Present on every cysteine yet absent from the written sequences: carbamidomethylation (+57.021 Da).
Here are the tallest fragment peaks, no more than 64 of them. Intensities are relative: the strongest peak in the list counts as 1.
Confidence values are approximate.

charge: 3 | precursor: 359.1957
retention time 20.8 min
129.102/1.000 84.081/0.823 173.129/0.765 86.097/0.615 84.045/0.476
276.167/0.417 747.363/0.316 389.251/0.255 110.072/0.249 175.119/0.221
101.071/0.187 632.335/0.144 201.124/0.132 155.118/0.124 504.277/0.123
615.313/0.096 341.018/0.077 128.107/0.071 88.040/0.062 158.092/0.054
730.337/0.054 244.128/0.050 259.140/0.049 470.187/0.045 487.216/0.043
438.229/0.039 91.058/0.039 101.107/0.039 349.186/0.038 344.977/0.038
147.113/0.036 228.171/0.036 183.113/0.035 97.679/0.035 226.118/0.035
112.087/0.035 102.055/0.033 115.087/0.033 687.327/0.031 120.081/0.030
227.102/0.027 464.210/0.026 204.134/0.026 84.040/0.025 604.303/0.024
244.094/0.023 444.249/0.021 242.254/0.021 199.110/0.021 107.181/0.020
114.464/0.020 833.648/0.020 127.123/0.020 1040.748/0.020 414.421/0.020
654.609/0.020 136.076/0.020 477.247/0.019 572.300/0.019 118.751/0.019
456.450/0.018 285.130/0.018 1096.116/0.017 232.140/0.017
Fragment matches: 175.119 (y1) | 276.167 (y2) | 389.251 (y3) | 504.277 (y4) | 632.335 (y5) | 747.363 (y6) | 438.229 (y7(2+)) | 201.124 (b2) | 444.249 (b4) | 572.300 (b5) | 687.327 (b6) | 158.092 (y1-17) | 259.140 (y2-17) | 244.128 (y4-17(2+)) | 615.313 (y5-17) | 730.337 (y6-17) | 183.113 (b2-18) | 173.129 (a2) | 228.171 (int. VK) | 244.094 (int. DQ) | 487.216 (int. KDQD) | 84.045 (immonium Q-17) | 84.081 (immonium K-17) | 86.097 (immonium L/I) | 88.040 (immonium D) | 101.071 (immonium Q) | 101.107 (immonium K) | 112.087 (immonium R-17)
Putative peptide: TVKDQDITR (99%)
Mods: none
Chemical formula: C44H78N14O17
From protein: Desmoplakin (DSP, P15924)
Protein's organism: Homo sapiens
Order not fixed by the main ion series: T1-V2

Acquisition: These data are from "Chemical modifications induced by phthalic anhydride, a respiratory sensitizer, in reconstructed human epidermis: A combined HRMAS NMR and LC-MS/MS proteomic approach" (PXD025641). Sample source (organism): Homo sapiens. Conditions of this sample: material: reconstructed human epidermis; treatment: phthalic anhydride (13C). Digested with trypsin. Which instrument? Q Exactive HF.